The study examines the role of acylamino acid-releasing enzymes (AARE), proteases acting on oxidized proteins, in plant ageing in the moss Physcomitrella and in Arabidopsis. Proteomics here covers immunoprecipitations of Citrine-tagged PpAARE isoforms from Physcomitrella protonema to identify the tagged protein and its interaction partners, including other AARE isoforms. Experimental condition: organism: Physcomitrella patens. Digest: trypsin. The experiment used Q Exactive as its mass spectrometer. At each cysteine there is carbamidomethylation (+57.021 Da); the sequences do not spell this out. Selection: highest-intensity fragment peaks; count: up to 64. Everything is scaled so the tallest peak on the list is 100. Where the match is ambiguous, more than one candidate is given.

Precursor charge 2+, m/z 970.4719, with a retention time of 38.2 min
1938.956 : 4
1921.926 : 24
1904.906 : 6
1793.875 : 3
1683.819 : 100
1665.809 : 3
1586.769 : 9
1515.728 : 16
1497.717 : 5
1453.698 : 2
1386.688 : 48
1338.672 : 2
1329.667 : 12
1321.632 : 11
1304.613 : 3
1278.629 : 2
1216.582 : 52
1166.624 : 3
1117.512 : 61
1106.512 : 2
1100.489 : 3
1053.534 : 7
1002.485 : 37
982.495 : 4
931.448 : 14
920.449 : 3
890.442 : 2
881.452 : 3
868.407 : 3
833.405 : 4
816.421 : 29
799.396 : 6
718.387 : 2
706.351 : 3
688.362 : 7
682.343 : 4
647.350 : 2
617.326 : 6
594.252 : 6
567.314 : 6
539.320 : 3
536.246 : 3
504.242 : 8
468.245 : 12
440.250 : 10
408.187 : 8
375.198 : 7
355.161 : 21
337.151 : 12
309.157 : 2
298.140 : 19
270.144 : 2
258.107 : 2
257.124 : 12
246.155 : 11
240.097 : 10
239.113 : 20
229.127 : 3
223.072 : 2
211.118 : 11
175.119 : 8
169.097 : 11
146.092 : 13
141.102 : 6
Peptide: QQPAEGLVDADQAIEEAR (99%)
Mods: none; Elemental formula: C80H130N24O32; Bond coverage: 16 of 17; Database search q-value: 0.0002; Order taken from the database: none
Explained peaks: 141.10 int. PA-CO, 169.10 int. PA, 175.12 y1, 229.13 a2, 239.11 b2-H2O, 240.10 b2-NH3, 246.16 y2, 257.12 b2, 258.11 int. AEG, 298.14 int. PAE, 337.15 b3-NH3, 355.16 int. PAEG, 375.20 y3, 408.19 b4-NH3, 468.25 int. PAEGL, 504.24 y4, 536.25 b5-H2O, 567.31 int. PAEGLV, 594.25 b6-NH3, 617.33 y5, 688.36 y6, 706.35 b7-H2O, 799.40 y7-NH3, 816.42 y7, 833.41 y16-H2O^2, 920.45 b9-H2O, 931.45 y8, 1002.49 y9, 1100.49 y10-NH3, 1106.51 b11-H2O, 1117.51 y10, 1216.58 y11, 1329.67 y12, 1386.69 y13, 1497.72 y14-H2O, 1515.73 y14, 1586.77 y15, 1665.81 y16-H2O, 1683.82 y16, 1793.88 y17-H2O